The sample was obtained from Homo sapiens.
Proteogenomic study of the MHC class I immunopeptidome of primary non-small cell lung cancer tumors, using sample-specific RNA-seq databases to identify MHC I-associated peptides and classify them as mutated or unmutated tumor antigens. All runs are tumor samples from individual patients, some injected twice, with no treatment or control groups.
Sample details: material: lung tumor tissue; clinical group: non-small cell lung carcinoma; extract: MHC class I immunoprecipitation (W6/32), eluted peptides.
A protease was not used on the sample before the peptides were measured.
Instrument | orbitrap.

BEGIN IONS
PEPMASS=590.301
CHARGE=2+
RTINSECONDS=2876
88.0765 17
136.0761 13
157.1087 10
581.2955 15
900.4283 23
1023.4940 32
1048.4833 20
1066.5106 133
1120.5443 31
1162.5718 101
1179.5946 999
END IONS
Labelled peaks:
ion	m/z
immonium Y	136.08
prec-H2O++	581.30
b7-NH3	900.43
y8	1023.49
b8	1048.48
prec	1179.59
Proposed peptides: {"RPQERSYML": "90%"}
Cleavages seen: 2 of 8; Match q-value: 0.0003